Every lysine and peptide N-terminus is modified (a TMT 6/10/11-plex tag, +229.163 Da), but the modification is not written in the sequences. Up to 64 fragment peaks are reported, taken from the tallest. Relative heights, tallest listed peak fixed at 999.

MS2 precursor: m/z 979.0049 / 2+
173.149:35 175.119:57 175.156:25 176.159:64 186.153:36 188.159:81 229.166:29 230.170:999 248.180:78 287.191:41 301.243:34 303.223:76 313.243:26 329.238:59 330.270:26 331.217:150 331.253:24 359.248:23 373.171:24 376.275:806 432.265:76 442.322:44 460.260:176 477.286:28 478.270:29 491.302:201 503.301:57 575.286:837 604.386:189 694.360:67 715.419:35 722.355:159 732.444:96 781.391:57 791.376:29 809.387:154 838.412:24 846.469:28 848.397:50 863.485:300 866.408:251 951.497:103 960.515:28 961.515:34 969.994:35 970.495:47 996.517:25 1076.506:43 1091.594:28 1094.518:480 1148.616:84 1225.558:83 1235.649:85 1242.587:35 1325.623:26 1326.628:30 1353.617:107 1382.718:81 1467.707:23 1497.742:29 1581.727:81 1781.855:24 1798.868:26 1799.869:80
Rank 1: TEDFSGIDMQLDK
P(correct): 99%
Modifications: only the fixed ones
Calculated monoisotopic mass: 1955.9916 Da
Mass error: +1.9 ppm
Explained intensity: 84%
Bonds covered: 11 of 12
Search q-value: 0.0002
Protein: NADPH:adrenodoxin oxidoreductase, mitochondrial (dare, Q9V3T9)
Position in protein: 248-260
Taxon: Drosophila melanogaster
Order not fixed by the main ion series: I7-D8
Ion assignments:
| m/z | ion |
|---|---|
| 230.17 | cleaved tag |
| 303.22 | a1 |
| 331.22 | b1 |
| 359.25 | y1-17 |
| 373.17 | internal SGID |
| 376.28 | y1 |
| 432.27 | a2 |
| 460.26 | b2 |
| 491.30 | y2 |
| 575.29 | b3 |
| 604.39 | y3 |
| 694.36 | a4 |
| 715.42 | y4-17 |
| 722.36 | b4 |
| 732.44 | y4 |
| 781.39 | a5 |
| 791.38 | b5-18 |
| 809.39 | b5 |
| 838.41 | a6 |
| 848.40 | b6-18 |
| 863.49 | y5 |
| 866.41 | b6 |
| 969.99 | prec-18^2+ |
| 970.50 | prec-17^2+ |
| 1076.51 | b8-18 |
| 1091.59 | y7 |
| 1094.52 | b8 |
| 1148.62 | y8 |
| 1225.56 | b9 |
| 1235.65 | y9 |
| 1325.62 | a10 |
| 1326.63 | a10 isotope |
| 1353.62 | b10 |
| 1382.72 | y10 |
| 1497.74 | y11 |
| 1581.73 | b12 |

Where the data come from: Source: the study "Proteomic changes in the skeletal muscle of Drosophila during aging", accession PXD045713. Taxonomy: Drosophila melanogaster. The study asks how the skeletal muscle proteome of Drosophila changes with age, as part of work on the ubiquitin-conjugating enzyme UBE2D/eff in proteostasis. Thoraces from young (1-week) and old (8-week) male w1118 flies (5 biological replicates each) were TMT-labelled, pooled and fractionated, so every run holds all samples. Proteins were digested with trypsin. Run on Orbitrap Fusion, fragmented with HCD.